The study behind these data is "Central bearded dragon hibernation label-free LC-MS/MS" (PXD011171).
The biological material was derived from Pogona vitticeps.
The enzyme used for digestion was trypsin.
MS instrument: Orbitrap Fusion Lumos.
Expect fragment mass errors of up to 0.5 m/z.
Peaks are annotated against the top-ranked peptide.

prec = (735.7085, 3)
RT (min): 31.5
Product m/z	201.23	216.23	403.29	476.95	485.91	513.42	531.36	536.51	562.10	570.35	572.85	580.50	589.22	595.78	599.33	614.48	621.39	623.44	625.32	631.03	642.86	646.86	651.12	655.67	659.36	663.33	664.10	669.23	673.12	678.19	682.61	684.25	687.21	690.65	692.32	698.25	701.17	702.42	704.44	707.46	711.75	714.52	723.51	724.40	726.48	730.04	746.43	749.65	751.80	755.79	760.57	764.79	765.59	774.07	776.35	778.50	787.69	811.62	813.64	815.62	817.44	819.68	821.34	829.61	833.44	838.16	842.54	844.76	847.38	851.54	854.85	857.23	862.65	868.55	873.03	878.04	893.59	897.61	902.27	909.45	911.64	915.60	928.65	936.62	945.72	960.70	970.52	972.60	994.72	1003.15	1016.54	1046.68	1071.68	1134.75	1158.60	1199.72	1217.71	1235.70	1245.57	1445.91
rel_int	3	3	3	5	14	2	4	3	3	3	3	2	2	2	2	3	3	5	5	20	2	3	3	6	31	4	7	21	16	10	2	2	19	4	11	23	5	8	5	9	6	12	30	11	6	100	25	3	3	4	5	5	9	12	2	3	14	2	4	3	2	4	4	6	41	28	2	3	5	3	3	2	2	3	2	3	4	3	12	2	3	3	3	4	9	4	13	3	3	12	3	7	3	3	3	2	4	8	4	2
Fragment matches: 659.36 y6, 746.43 y7 +S, 833.44 y8 +S, 970.52 y9 +H, 485.91 y9++, 1071.68 y10 +T, 536.51 y10++, 1158.60 y11 +S, 1245.57 y12 +S, 623.44 y12++, 723.51 y14++ +SL, 787.69 y15++ +K, 838.16 y16++ +T, 902.27 y17++ +K, 945.72 y18++ +S, 631.03 y18+++, 1003.15 y19++ +D, 669.23 y19+++, 1046.68 y20++ +S, 698.25 y20+++, 201.23 b2 +LS, 403.29 b4 +DS, 531.36 b5 +K, 760.57 b7 +TK, 847.38 b8 +S, 960.70 b9 +L, 1134.75 b11 +SS, 1235.70 b12 +T, 687.21 b13++ +H, 774.07 b15++ +SS, 915.60 b18++ +PSV, 972.60 b19++ +N, 714.52 y14-H2O++, 730.04 parent-H2O+++
Sequence: LSDSKTKSLSSTHSSPSVNSR (99%)
Formula: C89H153N29O36
Calculated monoisotopic mass: 2204.1033 Da
Precursor error: +0.2 ppm
Share of listed intensity explained: 65%
Bonds covered: 17 of 20
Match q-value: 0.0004
Taxon: Pogona vitticeps
Neutral mass: 2204.104 Da
Order not fixed by the main ion series: P16-V18, S20-R21